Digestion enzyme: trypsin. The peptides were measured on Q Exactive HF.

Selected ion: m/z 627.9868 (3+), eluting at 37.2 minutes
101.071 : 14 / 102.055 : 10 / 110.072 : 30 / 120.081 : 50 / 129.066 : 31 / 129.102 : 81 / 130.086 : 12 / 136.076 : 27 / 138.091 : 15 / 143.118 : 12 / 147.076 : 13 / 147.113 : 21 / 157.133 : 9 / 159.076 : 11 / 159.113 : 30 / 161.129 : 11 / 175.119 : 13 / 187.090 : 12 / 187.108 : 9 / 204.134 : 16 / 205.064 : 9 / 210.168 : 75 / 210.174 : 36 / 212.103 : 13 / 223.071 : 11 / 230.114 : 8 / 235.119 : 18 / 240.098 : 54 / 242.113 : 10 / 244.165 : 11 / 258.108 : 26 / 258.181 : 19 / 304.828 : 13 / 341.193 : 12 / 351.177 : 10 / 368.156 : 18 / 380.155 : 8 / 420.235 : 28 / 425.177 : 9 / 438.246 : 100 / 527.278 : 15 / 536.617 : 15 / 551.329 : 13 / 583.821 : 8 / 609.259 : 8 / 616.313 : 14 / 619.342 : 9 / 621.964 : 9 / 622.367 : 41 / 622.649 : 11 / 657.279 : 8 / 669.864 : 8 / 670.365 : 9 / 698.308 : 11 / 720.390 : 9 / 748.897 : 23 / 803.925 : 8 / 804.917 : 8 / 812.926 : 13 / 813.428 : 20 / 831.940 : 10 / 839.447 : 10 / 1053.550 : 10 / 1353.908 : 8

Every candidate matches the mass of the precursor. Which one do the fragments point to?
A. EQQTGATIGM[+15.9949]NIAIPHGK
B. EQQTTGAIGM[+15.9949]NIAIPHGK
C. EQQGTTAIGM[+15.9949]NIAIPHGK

C; EQQGTTAIGM[+15.9949]NIAIPHGK. Matched b and y fragment ions: 13 for A, 13 for B and 15 for C.

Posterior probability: 99%
Peaks accounted for: y4 at 438.246, y1-H2O at 129.102, b2-H2O at 240.098, y6 at 622.367, imm. H at 110.072, y4-H2O at 420.235, b2 at 258.108, y15²⁺ at 748.897, y1 at 147.113, y16²⁺ isotope at 813.428, int(PH) at 235.119, b3-H2O at 368.156, y2 at 204.134, y10²⁺ at 527.278, imm. Q at 101.071, y5 at 551.329, y16²⁺ at 812.926, y1-NH3 at 130.086, y3 at 341.193, b7-H2O at 698.308, int(GT) at 159.076, a1 at 102.055, y10 at 1053.550, y13²⁺ isotope at 670.365, int(GM[+15.9949]) at 205.064, y12²⁺ at 619.342, b4-H2O at 425.177, y2-NH3 at 187.108, y14²⁺ at 720.390, y16-H2O²⁺ at 803.925, a2 at 230.114, y11²⁺ at 583.821, y13²⁺ at 669.864